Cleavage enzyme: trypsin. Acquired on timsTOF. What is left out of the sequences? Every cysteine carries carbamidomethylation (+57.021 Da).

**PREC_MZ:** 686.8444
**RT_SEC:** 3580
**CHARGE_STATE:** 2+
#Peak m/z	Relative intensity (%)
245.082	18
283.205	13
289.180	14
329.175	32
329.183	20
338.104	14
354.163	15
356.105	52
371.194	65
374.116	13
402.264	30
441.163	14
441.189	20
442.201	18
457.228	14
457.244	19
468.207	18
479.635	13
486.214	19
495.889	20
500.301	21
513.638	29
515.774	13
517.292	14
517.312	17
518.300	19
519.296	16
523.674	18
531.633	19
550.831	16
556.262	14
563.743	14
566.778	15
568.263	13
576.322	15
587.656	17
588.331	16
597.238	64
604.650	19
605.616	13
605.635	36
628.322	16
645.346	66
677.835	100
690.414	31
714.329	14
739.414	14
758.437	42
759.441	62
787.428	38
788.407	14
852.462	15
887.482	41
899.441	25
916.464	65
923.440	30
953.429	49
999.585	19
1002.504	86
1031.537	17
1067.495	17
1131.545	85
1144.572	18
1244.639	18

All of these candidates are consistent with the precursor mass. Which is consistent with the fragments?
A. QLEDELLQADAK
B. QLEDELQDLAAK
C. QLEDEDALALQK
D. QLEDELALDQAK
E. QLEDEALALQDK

Best fit: B
In terms of matched b and y ions, the counts are 8 for A, 10 for B, 7 for C, 8 for D and 7 for E.

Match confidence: 99%
Marked peaks: parent-H2O++ (677.84), y9 (1002.50), y10 (1131.55), y6 (645.35), b3 (371.19), b5-H2O (597.24), int EDE-H2O (356.11), b8-H2O (953.43), y7 (758.44), y8 (887.48), y4 (402.26), b4 (486.21), b4-H2O (468.21), y11 (1244.64), b9-NH3 (1067.50), y6-NH3 (628.32), b3-NH3 (354.16), y3 (289.18), y5 (517.29), int EDE (374.12)